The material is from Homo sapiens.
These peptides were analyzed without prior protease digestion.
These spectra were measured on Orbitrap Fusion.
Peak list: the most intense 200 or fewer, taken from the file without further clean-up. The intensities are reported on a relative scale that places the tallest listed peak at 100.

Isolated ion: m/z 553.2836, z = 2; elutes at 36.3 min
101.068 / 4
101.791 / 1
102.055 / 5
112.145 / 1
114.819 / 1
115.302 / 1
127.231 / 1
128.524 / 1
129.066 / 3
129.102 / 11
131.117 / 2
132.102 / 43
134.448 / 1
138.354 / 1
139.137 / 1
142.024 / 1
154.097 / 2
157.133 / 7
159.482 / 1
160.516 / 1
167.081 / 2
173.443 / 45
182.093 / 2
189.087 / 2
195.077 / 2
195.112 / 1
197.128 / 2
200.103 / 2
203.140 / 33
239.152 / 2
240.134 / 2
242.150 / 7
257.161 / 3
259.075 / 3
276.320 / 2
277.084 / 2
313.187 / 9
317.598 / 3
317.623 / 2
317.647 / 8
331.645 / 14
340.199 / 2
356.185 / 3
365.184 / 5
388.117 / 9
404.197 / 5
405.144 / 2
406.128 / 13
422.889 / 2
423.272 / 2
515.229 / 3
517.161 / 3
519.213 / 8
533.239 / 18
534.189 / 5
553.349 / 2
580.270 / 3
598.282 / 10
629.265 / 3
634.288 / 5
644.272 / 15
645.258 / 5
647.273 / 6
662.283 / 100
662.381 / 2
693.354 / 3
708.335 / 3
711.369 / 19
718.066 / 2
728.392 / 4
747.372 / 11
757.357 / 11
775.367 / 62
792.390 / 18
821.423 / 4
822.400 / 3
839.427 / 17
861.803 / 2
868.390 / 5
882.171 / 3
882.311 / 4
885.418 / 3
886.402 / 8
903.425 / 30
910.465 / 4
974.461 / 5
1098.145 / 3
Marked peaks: y1 at 132.102, y2 at 203.140, b2 at 257.161, b3 at 404.197, b4 at 533.239, b5 at 662.283, b5(2+) at 331.645, b6 at 775.367, b7 at 903.425, b8 at 974.461, y3-18 at 313.187, b2-18 at 239.152, b2-17 at 240.134, b3-64 at 340.199, b4-18 at 515.229, b5-64 at 598.282, b5-18 at 644.272, b5-17 at 645.258, b6-64 at 711.369, b6-18 at 757.357, b7-64 at 839.427, b7-18 at 885.418, b7-17 at 886.402, b8-64 at 910.465, a5 at 634.288, a6 at 747.372, int(QA) at 200.103, int(LQ) at 242.150, int(M(ox)E-18) at 259.075, int(M(ox)E) at 277.084, int(M(ox)EE-18) at 388.117, int(QM(ox)E) at 405.144, int(M(ox)EE) at 406.128, int(M(ox)EEL) at 519.213, int(QM(ox)EE) at 534.189, Imm-E at 102.055
Top hit: KQM(ox)EELQAL [very high, 99%]
Modifications: oxidation on M3
Theoretical neutral mass: 1104.5485 Da
Mass error: +3.7 ppm
Share of listed intensity explained: 72%
Bonds covered: 7 of 8
Observed mass: 1104.553 Da
Residues whose order the peaks leave open: K1-Q2